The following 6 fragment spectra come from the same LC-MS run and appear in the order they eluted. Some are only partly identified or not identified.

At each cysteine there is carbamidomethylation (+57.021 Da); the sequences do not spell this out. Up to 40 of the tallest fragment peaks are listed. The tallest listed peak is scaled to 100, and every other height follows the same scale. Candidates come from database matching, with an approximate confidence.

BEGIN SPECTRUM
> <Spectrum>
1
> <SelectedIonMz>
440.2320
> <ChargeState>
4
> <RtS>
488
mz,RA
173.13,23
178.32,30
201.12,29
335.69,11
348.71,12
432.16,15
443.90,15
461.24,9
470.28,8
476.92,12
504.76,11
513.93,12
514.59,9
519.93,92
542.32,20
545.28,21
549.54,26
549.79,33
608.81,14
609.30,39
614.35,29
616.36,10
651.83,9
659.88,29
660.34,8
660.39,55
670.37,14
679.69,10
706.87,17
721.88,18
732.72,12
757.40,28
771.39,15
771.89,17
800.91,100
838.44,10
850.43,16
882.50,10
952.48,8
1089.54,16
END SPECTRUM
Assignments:
* 800.91 = c16(2+)
* 519.93 = y15(3+)
* 609.30 = c12(2+)
* 614.35 = c6
* 201.12 = b2
* 757.40 = c15(2+)
* 173.13 = a2
* 545.28 = c10(2+)
* 542.32 = z5
* 721.88 = c14(2+)
* 771.89 = z15(2+) M+1
* 706.87 = z14(2+)
* 1089.54 = c10
* 771.39 = z15(2+)
* 443.90 = y13(3+)
* 608.81 = z12(2+)
* 670.37 = z7
* 476.92 = y14(3+)
* 335.69 = z7(2+)
* 504.76 = z10(2+)
* 838.44 = c8
* 514.59 = z15(3+)
* 461.24 = z9(2+)
* 952.48 = c9
First choice: SLEVPAHSNHAGKPASR
Assignment confidence: 0.99
Mods: none | Theoretical neutral mass: 1756.8969 Da | Cleavages seen: 13 of 16

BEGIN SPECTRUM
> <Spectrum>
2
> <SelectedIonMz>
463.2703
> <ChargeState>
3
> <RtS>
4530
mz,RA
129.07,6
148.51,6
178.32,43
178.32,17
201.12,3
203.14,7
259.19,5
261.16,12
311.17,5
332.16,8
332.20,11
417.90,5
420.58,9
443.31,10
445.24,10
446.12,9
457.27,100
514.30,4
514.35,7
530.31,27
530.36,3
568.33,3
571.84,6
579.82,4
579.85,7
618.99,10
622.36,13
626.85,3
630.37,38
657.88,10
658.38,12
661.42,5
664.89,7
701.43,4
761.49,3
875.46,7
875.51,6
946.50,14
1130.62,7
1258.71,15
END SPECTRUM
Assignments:
* 457.27 = parent-18(3+)
* 630.37 = y12(2+)
* 530.31 = y10(2+)
* 1258.71 = c13
* 946.50 = c10
* 622.36 = z12(2+)
* 658.38 = z13(2+) M+1
* 657.88 = z13(2+)
* 443.31 = z4
* 420.58 = y12(3+)
* 1130.62 = c12
* 875.46 = c9
* 579.85 = y11(2+)
* 514.35 = z5
* 129.07 = b2
* 571.84 = z11(2+)
* 875.51 = z8
* 311.17 = b4-18
* 661.42 = z6
* 259.19 = z2
* 514.30 = c6
* 761.49 = z7+1
* 530.36 = y5
* 201.12 = int. TV
First choice: GATVPADVFAAIKK
Assignment confidence: 0.99
Mods: none | Theoretical neutral mass: 1386.7871 Da | Cleavages seen: 10 of 13

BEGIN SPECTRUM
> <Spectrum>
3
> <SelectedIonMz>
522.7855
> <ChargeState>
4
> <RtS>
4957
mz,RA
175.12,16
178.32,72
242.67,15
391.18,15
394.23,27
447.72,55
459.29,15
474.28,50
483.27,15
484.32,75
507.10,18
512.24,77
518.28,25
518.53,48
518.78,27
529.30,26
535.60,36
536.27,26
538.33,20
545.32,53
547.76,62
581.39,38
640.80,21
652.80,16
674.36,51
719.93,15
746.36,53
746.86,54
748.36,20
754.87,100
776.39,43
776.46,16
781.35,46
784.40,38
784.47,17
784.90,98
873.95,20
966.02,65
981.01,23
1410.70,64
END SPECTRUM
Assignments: none made
First choice: not identified

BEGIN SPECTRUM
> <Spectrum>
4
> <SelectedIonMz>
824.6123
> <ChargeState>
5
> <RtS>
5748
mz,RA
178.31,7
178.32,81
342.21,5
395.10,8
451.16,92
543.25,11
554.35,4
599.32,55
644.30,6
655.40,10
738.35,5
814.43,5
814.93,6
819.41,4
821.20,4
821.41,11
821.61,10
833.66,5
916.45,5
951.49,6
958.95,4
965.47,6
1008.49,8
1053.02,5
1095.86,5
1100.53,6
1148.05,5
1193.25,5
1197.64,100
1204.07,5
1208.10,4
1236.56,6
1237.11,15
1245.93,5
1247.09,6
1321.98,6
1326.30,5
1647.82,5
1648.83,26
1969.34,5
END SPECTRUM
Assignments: none made
First choice: no peptide assigned

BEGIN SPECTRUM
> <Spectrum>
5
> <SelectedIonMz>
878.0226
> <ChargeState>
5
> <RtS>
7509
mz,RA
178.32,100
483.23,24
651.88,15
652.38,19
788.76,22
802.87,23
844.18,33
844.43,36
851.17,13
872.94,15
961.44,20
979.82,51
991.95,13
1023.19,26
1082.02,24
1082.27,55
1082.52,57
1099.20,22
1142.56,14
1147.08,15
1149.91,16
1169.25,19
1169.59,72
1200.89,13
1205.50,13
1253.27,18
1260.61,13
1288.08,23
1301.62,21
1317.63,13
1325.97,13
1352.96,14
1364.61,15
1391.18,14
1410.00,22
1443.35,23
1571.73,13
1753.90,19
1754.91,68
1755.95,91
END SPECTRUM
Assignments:
* 1754.91 = y16-18
* 1023.19 = z27(3+)
* 483.23 = c5
* 802.87 = c14(2+)
* 961.44 = c9
* 1253.27 = y33(3+)
* 1364.61 = c24(2+)
* 1391.18 = y25-18(2+)
* 1325.97 = z35(3+)
* 1260.61 = y23-17(2+)
* 1205.50 = c11
First choice: HAEGAYVTDEDDKRYVDYVGSWGPM[+15.9949]ILGHSHPDVLDAVR
Assignment confidence: 0.60

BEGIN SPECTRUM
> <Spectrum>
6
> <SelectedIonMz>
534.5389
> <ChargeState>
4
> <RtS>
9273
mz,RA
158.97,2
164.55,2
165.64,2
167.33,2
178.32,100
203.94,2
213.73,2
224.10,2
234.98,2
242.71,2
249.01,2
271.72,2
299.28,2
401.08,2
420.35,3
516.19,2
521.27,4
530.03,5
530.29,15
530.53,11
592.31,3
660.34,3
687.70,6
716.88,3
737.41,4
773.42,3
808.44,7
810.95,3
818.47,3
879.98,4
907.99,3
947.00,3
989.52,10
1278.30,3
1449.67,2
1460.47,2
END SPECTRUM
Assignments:
* 530.29 = parent-17(4+)
* 530.53 = parent-17(4+) M+1
* 989.52 = c17(2+)
* 808.44 = z14(2+)
* 530.03 = parent-18(4+)
* 521.27 = c4
* 737.41 = c13(2+)
* 810.95 = c14(2+)
* 592.31 = c5
* 907.99 = c16(2+)
* 818.47 = c7
First choice: QVFEALLKDADILFHGYR
Assignment confidence: 0.70

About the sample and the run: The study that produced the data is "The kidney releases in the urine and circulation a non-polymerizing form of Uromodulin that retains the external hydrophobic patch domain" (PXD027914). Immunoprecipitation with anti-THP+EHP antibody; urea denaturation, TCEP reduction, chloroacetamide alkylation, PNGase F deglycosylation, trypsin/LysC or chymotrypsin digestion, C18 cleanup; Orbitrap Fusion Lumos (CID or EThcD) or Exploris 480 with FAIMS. Enzymatic digestion was performed using trypsin. Fragmentation mode: EThcD.